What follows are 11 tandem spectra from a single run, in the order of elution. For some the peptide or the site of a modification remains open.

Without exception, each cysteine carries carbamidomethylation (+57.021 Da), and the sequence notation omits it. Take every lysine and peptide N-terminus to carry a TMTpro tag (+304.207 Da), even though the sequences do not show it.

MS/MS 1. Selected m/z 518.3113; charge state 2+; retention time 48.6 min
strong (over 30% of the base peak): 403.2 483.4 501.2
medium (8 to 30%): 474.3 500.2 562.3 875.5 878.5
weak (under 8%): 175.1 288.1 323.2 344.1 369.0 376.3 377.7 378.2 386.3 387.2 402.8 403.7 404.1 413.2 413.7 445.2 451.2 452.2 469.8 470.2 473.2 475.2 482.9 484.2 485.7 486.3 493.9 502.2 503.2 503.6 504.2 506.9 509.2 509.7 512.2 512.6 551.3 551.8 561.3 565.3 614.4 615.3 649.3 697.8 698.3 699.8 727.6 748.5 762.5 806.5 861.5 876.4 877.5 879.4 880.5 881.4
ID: AADSLVR (confidence 50%)
Observed mass: 1034.608 Da
Ion assignments: 175.1 -> y1, 387.2 -> y3, 474.3 -> y4, 475.2 -> y4 isotope, 509.2 -> p-H2O++, 562.3 -> b3, 649.3 -> b4, 762.5 -> b5, 861.5 -> b6

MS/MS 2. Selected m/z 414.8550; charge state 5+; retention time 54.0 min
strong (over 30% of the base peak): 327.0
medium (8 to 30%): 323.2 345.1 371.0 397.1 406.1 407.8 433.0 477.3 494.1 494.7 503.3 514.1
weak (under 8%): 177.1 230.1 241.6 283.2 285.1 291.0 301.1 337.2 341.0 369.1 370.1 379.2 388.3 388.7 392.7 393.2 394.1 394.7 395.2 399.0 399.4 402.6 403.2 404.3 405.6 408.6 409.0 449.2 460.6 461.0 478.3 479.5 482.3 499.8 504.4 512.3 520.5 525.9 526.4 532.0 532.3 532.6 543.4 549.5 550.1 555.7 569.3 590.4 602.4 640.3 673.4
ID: no peptide assigned
Observed mass: 2069.239 Da

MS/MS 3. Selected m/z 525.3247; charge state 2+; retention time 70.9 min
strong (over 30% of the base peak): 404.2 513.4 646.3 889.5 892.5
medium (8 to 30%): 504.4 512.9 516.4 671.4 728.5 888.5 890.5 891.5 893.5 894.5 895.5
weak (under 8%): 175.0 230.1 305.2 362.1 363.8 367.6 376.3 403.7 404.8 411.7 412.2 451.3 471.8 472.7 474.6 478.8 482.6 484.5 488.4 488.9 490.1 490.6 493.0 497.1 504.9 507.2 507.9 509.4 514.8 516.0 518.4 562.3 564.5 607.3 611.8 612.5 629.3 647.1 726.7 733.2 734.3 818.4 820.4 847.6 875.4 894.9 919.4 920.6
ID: VPGLGFR (confidence 35%)
Observed mass: 1048.635 Da
Ion assignments: 175.0 -> y1, 305.2 -> y2-NH3, 362.1 -> y3-NH3, 376.3 -> a1, 404.2 -> b1, 516.4 -> p-H2O++, 629.3 -> y6-NH3, 646.3 -> y6, 671.4 -> b4, 728.5 -> b5, 875.4 -> b6

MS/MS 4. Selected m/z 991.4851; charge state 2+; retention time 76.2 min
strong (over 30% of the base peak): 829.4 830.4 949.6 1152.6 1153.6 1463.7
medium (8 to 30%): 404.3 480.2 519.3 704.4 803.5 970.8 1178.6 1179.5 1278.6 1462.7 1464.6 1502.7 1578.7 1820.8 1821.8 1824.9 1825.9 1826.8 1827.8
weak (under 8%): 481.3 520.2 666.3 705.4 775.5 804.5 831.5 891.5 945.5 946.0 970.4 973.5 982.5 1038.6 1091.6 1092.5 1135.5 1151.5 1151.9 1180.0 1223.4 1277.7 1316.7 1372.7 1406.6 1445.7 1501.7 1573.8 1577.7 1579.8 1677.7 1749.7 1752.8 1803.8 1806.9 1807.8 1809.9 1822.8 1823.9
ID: unknown
Observed mass: 1980.956 Da

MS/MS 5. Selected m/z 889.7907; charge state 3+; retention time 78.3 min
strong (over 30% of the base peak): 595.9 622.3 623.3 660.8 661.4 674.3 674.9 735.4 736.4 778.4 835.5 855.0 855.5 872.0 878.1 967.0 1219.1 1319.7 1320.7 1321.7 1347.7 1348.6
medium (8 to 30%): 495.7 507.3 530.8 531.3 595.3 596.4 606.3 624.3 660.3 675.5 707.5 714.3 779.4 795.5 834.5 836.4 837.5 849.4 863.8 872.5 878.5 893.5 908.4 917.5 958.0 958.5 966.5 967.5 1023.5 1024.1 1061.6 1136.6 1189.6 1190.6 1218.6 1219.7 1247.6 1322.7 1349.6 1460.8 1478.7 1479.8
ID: no peptide assigned
Observed mass: 2666.350 Da

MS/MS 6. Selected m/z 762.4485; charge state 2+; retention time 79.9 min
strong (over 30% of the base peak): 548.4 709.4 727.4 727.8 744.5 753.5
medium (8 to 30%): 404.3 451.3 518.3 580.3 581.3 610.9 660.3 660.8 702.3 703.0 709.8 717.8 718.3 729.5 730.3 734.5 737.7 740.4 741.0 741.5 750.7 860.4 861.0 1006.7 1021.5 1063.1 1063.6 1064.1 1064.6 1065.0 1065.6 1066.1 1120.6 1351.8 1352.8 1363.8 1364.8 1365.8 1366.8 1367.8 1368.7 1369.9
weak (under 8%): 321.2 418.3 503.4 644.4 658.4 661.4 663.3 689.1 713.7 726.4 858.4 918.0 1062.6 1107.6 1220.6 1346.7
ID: VVYSPGVPVFR (confidence 70%)
Observed mass: 1522.882 Da
Ion assignments: 404.3 -> b1, 503.4 -> b2, 518.3 -> y4, 858.4 -> y8, 1006.7 -> b7, 1021.5 -> y9, 1120.6 -> y10

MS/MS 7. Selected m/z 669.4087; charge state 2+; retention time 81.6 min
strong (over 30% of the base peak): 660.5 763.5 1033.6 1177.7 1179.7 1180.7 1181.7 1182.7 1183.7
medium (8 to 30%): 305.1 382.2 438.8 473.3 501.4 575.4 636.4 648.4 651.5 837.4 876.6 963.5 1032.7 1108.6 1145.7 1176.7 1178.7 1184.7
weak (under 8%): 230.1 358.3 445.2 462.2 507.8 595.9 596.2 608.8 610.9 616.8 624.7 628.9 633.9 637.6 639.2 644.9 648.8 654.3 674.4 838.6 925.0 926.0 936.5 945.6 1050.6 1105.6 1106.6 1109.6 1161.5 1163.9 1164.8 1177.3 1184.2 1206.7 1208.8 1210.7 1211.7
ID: no peptide assigned
Observed mass: 1336.803 Da

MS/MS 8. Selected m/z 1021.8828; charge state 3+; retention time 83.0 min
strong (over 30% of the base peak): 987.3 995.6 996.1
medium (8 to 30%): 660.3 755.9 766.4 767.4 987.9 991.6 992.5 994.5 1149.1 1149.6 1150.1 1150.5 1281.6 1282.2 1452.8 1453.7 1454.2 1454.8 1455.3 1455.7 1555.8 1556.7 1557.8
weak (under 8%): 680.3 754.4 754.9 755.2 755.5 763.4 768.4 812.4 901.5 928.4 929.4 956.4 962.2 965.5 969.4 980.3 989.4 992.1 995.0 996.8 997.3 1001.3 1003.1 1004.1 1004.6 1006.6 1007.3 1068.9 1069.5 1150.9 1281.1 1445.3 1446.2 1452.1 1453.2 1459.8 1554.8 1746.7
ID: no reliable match
Observed mass: 3062.627 Da

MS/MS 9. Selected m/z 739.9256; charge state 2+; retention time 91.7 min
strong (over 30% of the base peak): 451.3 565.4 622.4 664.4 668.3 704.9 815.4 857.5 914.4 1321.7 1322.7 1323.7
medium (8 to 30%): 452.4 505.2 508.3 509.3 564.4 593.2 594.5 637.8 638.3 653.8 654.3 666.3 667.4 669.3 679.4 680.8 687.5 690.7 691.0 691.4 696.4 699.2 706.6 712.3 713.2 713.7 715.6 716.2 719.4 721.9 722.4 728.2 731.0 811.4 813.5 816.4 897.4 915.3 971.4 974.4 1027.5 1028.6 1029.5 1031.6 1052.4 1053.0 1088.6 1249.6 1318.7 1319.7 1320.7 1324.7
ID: not identified
Observed mass: 1477.837 Da

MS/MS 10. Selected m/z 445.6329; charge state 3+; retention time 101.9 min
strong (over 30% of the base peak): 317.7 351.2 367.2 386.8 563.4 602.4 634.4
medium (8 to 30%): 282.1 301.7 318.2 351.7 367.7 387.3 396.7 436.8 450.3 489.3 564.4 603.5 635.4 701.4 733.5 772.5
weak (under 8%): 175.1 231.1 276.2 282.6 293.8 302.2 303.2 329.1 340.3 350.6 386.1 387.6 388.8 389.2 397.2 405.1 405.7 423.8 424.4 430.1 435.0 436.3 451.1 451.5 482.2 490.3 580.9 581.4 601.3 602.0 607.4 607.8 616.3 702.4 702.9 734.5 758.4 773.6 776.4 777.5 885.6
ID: no peptide assigned
Observed mass: 1333.877 Da

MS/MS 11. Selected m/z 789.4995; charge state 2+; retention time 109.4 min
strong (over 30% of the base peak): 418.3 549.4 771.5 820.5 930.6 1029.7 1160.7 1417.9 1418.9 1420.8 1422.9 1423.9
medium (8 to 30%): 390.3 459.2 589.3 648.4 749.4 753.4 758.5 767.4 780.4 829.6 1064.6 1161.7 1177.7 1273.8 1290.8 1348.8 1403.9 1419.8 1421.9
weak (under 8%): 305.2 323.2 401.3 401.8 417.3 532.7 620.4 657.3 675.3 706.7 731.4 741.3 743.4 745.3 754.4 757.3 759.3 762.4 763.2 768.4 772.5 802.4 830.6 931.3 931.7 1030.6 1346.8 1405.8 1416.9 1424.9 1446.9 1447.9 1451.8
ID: LMVTAPFLLLR (confidence 90%)
Backbone bonds with an ion: 9 of 10
Observed mass: 1576.984 Da
Order not fixed by the main ion series: P6-F7
Ion assignments: 390.3 -> a1, 401.3 -> y3, 418.3 -> b1, 549.4 -> b2, 620.4 -> a3, 648.4 -> b3, 731.4 -> b4-H2O, 749.4 -> b4, 758.5 -> y6, 759.3 -> y6 isotope, 780.4 -> p-H2O++, 802.4 -> b5-H2O, 820.5 -> b5, 829.6 -> y7, 830.6 -> y7 isotope, 930.6 -> y8, 1029.7 -> y9, 1030.6 -> y9 isotope, 1064.6 -> b7, 1160.7 -> y10, 1161.7 -> y10 isotope, 1177.7 -> b8, 1273.8 -> b9-NH3, 1290.8 -> b9, 1403.9 -> b10

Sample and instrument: The sample was taken from Streptomyces formicae. Conditions of this sample: material: whole-cell biomass; medium: SFM agar; time: 5 days growth. Digestion was done with trypsin. Precursors were fragmented using CID; instrument: Orbitrap Eclipse. Fragment tolerance: 0.5 m/z.